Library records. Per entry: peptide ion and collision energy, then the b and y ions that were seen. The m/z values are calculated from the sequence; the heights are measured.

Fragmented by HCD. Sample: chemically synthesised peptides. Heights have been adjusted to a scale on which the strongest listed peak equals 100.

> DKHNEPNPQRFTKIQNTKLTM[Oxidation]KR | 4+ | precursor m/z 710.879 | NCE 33
1230.661  7% y20++
1109.118  16% y18++
1007.567  10% y8+
1003.570  12% y16++
893.524  15% y7+
889.466  13% b22+++
866.462  71% y21+++
853.442  13% b14++
820.776  100% y20+++
796.900  13% b13++
792.476  31% y6+
782.762  33% y19+++
739.748  95% y18+++
732.853  10% b12++
726.379  22% b18+++
683.680  11% b17+++
664.381  68% y5+
624.858  6% y10++
624.274  34% b5+
568.316  8% y9++
551.297  36% y4+
504.287  8% y8++
495.231  11% b4+
447.266  8% y7++
396.742  7% y6++
381.188  19% b3+
303.214  11% y2+
244.129  33% b2+
175.119  71% y1+

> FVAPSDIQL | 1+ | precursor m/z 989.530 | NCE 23
858.436  26% b8+
743.393  46% y7+
730.377  43% b7+
672.356  100% y6+
617.293  10% b6+
502.266  2% b5+
415.234  1% b4+
373.245  1% y3+
318.181  2% b3+
260.160  2% y2+
247.144  1% b2+

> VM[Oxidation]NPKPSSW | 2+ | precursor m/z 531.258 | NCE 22
962.440  5% y8+
857.419  31% b8+
815.405  100% y7+
770.387  9% b7+
701.362  58% y6+
683.354  3% b6+
604.309  10% y5+
586.302  9% b5+
481.724  28% y8++
476.214  23% y4+
458.207  2% b4+
429.213  5% b8++
408.206  2% y7++
385.697  1% b7++
379.161  1% y3+
361.154  38% b3+
292.129  13% y2+
247.111  74% b2+
205.097  30% y1+

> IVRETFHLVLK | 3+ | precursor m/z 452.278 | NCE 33
883.478  11% b7+
746.420  28% b6+
621.372  13% y10++
609.408  7% y5+
599.351  11% b5+
548.319  31% b9++
498.785  68% b8++
498.303  4% b4+
472.349  16% y4+
442.243  100% b7++
359.265  11% y3+
305.208  16% y5++
260.197  20% y2+
213.160  11% b2+
147.113  48% y1+

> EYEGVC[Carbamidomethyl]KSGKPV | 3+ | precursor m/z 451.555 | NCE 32
775.413  16% y7+
615.382  14% y6+
530.776  8% y10++
487.287  15% y5+
466.255  25% y9++
437.744  5% y8++
400.255  5% y4+
388.210  25% y7++
343.234  2% y3+
308.195  3% y6++
293.113  3% b2+
215.139  100% y2+
118.086  6% y1+

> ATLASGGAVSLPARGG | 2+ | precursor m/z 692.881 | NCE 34
1212.670  8% y14+
1099.585  45% y13+
1028.548  95% y12+
941.516  68% y11+
884.495  32% y10+
827.473  19% y9+
756.436  45% y8+
728.394  1% b9+
657.368  83% y7+
657.362  83% y15++
629.325  5% b8+
570.336  23% y6+
558.288  4% b7+
501.267  1% b6+
471.262  1% y11++
457.252  100% y5+
444.245  4% b5+
360.199  4% y4+
357.213  15% b4+
289.162  6% y3+
286.176  31% b3+
173.092  24% b2+

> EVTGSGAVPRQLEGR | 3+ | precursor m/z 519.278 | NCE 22
713.892  1% y14++
664.357  100% y13++
613.834  54% y12++
585.323  28% y11++
541.807  51% y10++
477.778  8% y8++
474.219  1% b5+
428.243  19% y7++
330.166  2% b3+
232.140  2% y2+
229.118  9% b2+

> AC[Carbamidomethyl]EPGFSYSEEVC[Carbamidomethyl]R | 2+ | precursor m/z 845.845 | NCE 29
1459.616  12% y12+
1330.573  100% y11+
1233.521  23% y10+
1176.499  14% y9+
1029.431  52% y8+
942.399  28% y7+
779.335  31% y6+
749.292  1% b7+
730.312  1% y12++
692.303  9% y5+
665.790  55% y11++
662.260  3% b6+
563.261  9% y4+
515.192  1% b5+
434.218  8% y3+
361.118  11% b3+
335.150  8% y2+
232.075  30% b2+
175.119  7% y1+

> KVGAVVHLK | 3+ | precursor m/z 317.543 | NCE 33
723.451  45% y7+
666.430  9% y6+
595.393  35% y5+
554.366  5% b6+
496.324  59% y4+
455.298  15% b5+
397.256  100% y3+
362.229  8% y7++
356.229  21% b4+
285.192  6% b3+
260.197  57% y2+
228.171  6% b2+
199.132  19% y3++
147.113  52% y1+